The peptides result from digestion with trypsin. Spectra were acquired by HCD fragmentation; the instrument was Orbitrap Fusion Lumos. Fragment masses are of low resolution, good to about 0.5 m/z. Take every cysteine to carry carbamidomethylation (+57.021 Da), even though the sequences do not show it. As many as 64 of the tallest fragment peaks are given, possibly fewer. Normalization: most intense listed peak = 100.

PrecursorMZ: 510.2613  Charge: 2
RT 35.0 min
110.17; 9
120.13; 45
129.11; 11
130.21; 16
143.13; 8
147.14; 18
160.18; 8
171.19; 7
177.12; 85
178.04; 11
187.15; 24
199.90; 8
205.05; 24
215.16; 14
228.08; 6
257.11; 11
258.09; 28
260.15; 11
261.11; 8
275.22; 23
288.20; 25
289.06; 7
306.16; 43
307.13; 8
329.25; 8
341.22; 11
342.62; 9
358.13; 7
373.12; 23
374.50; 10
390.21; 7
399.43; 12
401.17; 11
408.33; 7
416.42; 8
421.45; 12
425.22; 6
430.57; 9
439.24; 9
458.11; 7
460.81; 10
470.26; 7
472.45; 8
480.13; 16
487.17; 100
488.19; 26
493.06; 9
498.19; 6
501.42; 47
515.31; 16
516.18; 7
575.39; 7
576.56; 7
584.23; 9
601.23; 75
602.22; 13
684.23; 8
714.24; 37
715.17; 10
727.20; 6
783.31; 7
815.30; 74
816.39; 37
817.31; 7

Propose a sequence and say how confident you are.
1. GFTLNPDQK (99%)

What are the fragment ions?
147.14 = y1; 275.22 = y2; 390.21 = y3; 487.17 = y4; 601.23 = y5; 714.24 = y6; 815.30 = y7; 408.33 = y7 2+; 205.05 = b2; 306.16 = b3; 129.11 = y1-H2O; 257.11 = y2-H2O; 258.09 = y2-NH3; 373.12 = y3-NH3; 470.26 = y4-NH3; 584.23 = y5-NH3; 187.15 = b2-H2O; 288.20 = b3-H2O; 401.17 = b4-H2O; 515.31 = b5-H2O; 727.20 = b7-H2O; 177.12 = a2; 501.42 = precursor-H2O 2+; 120.13 = immonium F; 488.19 = y4 M+1; 602.22 = y5 M+1; 715.17 = y6 M+1; 816.39 = y7 M+1

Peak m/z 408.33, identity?
The peak at m/z 408.33 is assigned to y7 2+, which represents the last 7 residues (TLNPDQK), charge 2+.

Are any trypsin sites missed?
Count: 0.